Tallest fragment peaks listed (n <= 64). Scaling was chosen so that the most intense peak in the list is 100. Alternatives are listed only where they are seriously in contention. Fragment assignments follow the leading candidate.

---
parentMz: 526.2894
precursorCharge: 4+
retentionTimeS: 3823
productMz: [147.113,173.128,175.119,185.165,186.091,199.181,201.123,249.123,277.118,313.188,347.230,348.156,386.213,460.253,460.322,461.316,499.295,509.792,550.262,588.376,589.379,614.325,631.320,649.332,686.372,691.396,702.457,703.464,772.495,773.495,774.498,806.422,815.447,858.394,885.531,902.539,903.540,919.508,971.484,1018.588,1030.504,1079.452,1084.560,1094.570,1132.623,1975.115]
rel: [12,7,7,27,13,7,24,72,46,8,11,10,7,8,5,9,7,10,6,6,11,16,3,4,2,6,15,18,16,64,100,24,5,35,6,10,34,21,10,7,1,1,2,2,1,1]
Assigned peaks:
| m/z | ion |
|---|---|
| 147.113 | y1 |
| 691.396 | y6 |
| 806.422 | y7 |
| 919.508 | y8 |
| 460.253 | y8++ |
| 1018.588 | y9 |
| 509.792 | y9++ |
| 386.213 | b3 |
| 499.295 | b4 |
| 614.325 | b5 |
| 858.394 | b7 |
| 971.484 | b8 |
| 1084.560 | b9 |
Sequence: TRQLDEDLLVLDELKSSK (0.99)
Modifications: none | Share of listed intensity explained: 23% | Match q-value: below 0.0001 | Source protein: Zinc finger MYM-type protein 2 (Zmym2, Q9CU65) | Stretches of unproven order: T1-Q3, E6-D7, E13-S17

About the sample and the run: Sample organism: Mus musculus. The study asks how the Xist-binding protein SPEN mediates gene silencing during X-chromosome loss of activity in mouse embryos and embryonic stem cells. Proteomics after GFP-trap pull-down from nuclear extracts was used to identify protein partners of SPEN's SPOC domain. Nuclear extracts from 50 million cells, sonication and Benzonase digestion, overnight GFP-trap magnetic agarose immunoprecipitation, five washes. Proteins were proteolysed with trypsin. Acquisition: HCD on Q Exactive HF-X.